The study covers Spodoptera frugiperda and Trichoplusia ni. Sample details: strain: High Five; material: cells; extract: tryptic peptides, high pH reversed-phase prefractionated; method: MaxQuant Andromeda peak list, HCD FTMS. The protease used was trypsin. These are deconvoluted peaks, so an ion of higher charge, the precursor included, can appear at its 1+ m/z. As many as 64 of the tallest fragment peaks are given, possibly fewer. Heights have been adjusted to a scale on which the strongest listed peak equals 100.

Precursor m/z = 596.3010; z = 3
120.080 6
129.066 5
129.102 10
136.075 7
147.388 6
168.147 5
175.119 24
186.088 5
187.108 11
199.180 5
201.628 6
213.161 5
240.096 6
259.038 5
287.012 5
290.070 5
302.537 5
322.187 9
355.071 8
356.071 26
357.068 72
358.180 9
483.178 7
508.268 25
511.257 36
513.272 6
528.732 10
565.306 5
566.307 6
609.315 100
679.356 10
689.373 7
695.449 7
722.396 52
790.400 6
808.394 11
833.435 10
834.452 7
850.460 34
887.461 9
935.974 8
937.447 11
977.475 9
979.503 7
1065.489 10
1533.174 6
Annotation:
175.12,y1 +R
322.19,y2 +F
508.27,y3 +W
609.32,y4 +T
722.40,y5 +I
850.46,y6 +Q
979.50,y7 +Q[Deamidated]
565.31,b5
679.36,b6 +N
808.39,b7 +E
937.45,b8 +Q[Deamidated]
1065.49,b9 +Q
833.44,y6-NH3
120.08,F immonium
Proposed sequence: LNHSLNEQ[Deamidated]QITWFR
Estimated probability: 0.98
Alternatives: none
Mods: deamidation on Q8 | Molecular formula: C80H119N23O24 | Mass error: +0.7 ppm | Intensity explained: 49% | Backbone bonds with an ion: 9 of 13 | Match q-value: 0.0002 | From protein: Aconitate hydratase, mitochondrial (LOC113494725, A0A7E5VL02) | Taxon: Trichoplusia ni | Precursor neutral mass: 1785.881 Da